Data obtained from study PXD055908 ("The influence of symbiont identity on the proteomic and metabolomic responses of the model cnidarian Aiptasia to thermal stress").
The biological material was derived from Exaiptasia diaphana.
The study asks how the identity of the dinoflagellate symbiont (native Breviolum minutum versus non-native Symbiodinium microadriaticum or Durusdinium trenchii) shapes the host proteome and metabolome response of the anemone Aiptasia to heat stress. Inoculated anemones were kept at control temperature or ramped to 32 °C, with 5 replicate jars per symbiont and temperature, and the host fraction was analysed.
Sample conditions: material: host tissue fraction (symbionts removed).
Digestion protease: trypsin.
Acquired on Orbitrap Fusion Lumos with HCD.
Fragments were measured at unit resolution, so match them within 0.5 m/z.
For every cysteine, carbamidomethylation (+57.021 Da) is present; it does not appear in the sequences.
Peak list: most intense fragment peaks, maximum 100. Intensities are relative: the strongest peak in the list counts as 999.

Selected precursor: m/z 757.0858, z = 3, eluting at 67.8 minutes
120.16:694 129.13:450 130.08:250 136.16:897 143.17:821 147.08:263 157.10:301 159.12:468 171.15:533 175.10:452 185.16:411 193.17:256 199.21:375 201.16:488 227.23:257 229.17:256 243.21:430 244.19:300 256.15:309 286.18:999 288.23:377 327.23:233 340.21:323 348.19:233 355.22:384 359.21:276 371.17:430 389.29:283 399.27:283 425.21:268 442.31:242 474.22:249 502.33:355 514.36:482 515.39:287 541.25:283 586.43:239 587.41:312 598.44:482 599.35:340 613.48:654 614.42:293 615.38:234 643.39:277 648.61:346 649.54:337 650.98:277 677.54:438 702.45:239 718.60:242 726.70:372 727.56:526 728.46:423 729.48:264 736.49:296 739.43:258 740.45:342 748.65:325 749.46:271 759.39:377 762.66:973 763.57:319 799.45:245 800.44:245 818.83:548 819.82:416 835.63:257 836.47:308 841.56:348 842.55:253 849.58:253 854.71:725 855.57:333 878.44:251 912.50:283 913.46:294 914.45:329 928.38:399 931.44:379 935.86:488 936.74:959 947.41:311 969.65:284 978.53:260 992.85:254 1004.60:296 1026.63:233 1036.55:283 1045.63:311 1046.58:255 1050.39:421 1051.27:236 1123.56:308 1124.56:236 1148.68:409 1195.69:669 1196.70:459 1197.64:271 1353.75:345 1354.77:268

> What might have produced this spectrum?
GIDIYALAVGTPEKIDVPELR
Estimated probability: 0.99

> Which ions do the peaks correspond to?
{"b(3)": 286.18, "y(14)^2": 762.66, "imm(Y)": 136.16, "a(2)": 143.17, "y(16)^2": 854.71, "y(10)": 1195.69, "y(5)": 613.48, "b(2)": 171.15, "y(10)^2": 598.44, "y(4)": 514.36, "y(10) 13C": 1196.70, "y(1)": 175.10, "y(12)^2": 677.54, "y(6)": 728.46, "y(19)^2": 1050.39, "y(2)": 288.23, "y(7)": 841.56, "y(12)": 1353.75, "y(1)-H2O": 157.10, "y(5) 13C": 614.42, "y(8)": 969.65, "b(4) or y(3)-H2O": 399.27, "b(13)^2": 650.98, "y(12) 13C": 1354.77, "y(18)^2": 992.85, "b(17)^2": 878.44, "b(8)-H2O": 799.45, "b(12)^2": 586.43}

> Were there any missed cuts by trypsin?
Yes, 1: after K14.

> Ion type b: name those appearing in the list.
b2, b3, b12, b13 and b17.

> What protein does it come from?
VWFA domain-containing protein (A0A913YWX4), residues 178 to 198.

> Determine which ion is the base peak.
The peak at m/z 286.18 comes from b(3), that is, the first 3 residues (GID), charge 1+.